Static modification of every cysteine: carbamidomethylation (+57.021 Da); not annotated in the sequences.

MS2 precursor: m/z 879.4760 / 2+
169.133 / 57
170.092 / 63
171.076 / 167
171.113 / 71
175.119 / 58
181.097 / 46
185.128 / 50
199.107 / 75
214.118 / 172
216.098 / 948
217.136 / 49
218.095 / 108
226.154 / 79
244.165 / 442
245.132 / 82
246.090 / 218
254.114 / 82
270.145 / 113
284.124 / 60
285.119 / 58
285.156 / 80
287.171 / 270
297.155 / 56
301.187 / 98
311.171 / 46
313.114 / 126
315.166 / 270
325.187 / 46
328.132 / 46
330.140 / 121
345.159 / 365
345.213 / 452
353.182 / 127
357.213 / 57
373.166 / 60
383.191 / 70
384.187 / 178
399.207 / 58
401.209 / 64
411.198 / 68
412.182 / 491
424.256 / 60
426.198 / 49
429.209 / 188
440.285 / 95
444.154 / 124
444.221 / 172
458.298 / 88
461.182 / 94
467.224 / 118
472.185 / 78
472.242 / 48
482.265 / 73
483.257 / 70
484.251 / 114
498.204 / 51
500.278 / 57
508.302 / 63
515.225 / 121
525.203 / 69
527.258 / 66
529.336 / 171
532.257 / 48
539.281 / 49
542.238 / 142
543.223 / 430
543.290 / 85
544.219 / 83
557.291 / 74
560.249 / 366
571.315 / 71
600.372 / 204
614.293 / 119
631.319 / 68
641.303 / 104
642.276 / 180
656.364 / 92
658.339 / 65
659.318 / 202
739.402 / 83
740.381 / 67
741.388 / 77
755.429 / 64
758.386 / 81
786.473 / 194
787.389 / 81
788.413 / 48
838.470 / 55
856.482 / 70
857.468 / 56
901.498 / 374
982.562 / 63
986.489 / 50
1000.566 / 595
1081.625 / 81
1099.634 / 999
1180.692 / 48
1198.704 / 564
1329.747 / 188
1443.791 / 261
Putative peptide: SGAVNMVVVDSVAALTPK
Estimated confidence: 0.99
Not ruled out: -
Chemical formula: C76H132N20O25S | Precursor mass error: -1.1 ppm | Intensity explained: 69% | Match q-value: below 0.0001
Explained peaks: 171.113 is internal AV; 181.097 is internal TP-H2O; 185.128 is internal AL; 199.107 is internal TP; 214.118 is internal VN; 216.098 is b3; 218.095 is internal NM-CO; 226.154 is y2-H2O; 244.165 is y2; 246.090 is internal NM; 285.156 is internal AVN; 287.171 is a4; 297.155 is b4-H2O; 315.166 is b4; 345.159 is internal VNM; 345.213 is y3; 357.213 is internal AALT; 411.198 is b5-H2O; 412.182 is b5-NH3; 429.209 is b5; 440.285 is y4-H2O; 458.298 is y4; 529.336 is y5; 532.257 is a6; 542.238 is b6-H2O; 543.223 is b6-NH3; 560.249 is b6; 600.372 is y6; 631.319 is a7; 641.303 is b7-H2O; 656.364 is y13-H2O++; 659.318 is b7; 740.381 is b8-H2O; 758.386 is b8; 786.473 is y8; 901.498 is y9; 982.562 is y10-H2O; 1000.566 is y10; 1081.625 is y11-H2O; 1099.634 is y11; 1180.692 is y12-H2O; 1198.704 is y12; 1329.747 is y13; 1443.791 is y14

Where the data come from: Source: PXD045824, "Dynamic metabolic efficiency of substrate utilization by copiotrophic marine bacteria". Species listed for the study: Alteromonas macleodii and Ruegeria pomeroyi DSS-3. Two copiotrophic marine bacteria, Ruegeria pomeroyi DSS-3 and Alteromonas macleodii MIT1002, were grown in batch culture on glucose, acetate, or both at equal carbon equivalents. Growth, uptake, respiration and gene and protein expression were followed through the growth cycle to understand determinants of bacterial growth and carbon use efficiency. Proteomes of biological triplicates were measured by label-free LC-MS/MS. Experimental condition: strain: DSS-3; material: cells; medium: acetate. The protease used was trypsin. Measured on Orbitrap Fusion.